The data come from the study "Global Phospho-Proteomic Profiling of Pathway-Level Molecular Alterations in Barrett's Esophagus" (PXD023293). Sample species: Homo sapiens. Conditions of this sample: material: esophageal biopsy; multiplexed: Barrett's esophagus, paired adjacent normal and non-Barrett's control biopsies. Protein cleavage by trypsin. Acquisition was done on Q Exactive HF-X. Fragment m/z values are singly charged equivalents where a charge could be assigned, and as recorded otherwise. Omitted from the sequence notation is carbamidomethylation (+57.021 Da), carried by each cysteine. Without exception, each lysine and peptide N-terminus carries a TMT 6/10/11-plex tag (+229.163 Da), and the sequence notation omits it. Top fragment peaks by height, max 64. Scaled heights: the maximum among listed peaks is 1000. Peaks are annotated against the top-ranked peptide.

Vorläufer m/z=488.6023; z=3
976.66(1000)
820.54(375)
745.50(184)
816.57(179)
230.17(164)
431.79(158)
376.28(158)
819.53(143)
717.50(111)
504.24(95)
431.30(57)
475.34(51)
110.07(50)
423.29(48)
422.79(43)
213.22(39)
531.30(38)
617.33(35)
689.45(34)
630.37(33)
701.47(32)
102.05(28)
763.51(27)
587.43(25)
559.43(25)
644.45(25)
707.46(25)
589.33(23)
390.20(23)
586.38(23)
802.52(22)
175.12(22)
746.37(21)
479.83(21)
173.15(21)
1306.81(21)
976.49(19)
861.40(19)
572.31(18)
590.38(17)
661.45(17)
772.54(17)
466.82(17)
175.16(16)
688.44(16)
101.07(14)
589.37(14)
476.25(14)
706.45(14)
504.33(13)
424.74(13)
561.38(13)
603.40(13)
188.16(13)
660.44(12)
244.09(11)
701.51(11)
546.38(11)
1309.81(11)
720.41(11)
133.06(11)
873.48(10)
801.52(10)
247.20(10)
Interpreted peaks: 376.28: y1+, 475.34: y2+, 603.40: y3+, 390.20: b1+, 504.24: b2+, 617.33: b3+, 746.37: b4+, 861.40: b5+, 586.38: y3-NH3+, 476.25: a2+, 589.33: a3+, 101.07: immonium Q, 102.05: immonium E, 230.17: tag ion
Call: CNLEDQVK
Estimated confidence: 0.90
Modified residues: only the fixed ones | Backbone bonds with an ion: 7 of 7 | Protein: Transport and Golgi organization protein 1 homolog (MIA3, Q5JRA6) | Residues: 1486-1493 | Measured neutral mass: 1462.785 Da | Order not fixed by the main ion series: none